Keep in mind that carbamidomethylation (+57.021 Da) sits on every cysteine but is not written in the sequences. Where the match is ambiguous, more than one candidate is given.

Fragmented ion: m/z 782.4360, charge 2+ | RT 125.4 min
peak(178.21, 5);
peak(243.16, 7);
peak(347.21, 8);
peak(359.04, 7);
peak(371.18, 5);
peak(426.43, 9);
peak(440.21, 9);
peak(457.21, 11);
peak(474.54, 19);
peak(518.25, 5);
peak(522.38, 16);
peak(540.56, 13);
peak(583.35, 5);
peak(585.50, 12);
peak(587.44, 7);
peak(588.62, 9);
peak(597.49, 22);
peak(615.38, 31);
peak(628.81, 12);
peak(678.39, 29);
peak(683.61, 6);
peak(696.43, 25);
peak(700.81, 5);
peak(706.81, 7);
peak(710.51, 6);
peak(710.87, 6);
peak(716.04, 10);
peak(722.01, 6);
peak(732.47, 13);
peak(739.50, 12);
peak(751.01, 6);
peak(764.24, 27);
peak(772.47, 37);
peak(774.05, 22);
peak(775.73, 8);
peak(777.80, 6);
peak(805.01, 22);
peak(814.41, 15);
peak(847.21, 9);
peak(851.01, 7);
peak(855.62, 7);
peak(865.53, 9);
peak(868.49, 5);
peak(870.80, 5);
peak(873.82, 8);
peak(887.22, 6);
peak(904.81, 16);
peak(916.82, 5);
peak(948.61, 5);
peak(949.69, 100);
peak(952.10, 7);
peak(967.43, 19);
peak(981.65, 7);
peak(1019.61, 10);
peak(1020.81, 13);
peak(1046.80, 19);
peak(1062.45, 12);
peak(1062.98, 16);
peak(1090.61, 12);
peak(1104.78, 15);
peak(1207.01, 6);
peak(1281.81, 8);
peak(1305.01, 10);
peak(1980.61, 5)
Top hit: MAGELLPGVLHVTAR
Conf.: high
Not ruled out: -
Modified residues: none; Calculated monoisotopic mass: 1562.8603 Da; Precursor error: -1.8 ppm; Explained intensity: 36%; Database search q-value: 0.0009; Source protein: Pyruvate:ferredoxin oxidoreductase (por, A0A975B863); Species: Desulfonema limicola
Identified fragments:
243.16,b3-NH3
347.21,y3
371.18,b4-H2O
583.35,y5
587.44,a6
588.62,y11++
597.49,b6-H2O
615.38,b6
678.39,y6-H2O
696.43,y6
868.49,b9
949.69,y9
981.65,b10
1062.98,y10
1090.61,a11
1305.01,y12

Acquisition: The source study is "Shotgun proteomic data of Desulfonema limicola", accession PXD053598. Species sampled: Desulfonema limicola str. Jadebusen. Proteogenomic study of substrate-dependent catabolic and regulatory networks in the sulfate-reducing family Desulfobacteraceae. This dataset covers shotgun proteomes (soluble fraction) of Desulfonema limicola grown anaerobically with different organic substrates, here butyrate and a fatty acid mix, in biological replicates. Recorded for this sample: strain: Jadebusen; material: cells; extract: whole-cell urea/thiourea lysate, tryptic in-solution digest (shotgun). The digesting enzyme was trypsin. The data come from Bruker Daltonics amaZon series. Expect fragment mass errors of up to 0.5 m/z.